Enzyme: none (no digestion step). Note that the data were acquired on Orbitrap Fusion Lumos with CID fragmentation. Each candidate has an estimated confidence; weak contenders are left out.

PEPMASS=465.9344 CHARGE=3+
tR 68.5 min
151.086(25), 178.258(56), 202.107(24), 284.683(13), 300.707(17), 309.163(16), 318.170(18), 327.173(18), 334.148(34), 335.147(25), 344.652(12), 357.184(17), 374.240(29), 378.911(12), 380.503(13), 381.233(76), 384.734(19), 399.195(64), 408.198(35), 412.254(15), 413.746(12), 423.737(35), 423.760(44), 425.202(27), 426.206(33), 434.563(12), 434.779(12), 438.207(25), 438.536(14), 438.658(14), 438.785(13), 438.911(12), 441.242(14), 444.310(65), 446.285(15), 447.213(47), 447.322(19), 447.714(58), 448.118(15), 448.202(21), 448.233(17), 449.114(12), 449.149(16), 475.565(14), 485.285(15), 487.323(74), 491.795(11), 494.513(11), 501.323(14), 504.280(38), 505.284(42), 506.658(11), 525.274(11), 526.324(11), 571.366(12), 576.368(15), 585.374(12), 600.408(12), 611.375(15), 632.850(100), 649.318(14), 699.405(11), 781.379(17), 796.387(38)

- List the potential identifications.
  KYLDEFLLNKI
Probability correct: 0.99

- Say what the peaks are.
  y5²⁺ 300.707, y3 374.240, y4 487.323, y5 600.408, b10²⁺ 632.850, b5 649.318, b6 796.387

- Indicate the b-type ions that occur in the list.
  b5, b6 and b10.

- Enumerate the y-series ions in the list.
  y3, y4 and y5.

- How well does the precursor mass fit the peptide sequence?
  Against the calculated m/z of 465.9343, the error is +0.3 ppm.

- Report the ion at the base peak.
  For m/z 632.850, the assignment is b10²⁺: the first 10 residues (KYLDEFLLNK), charge 2+.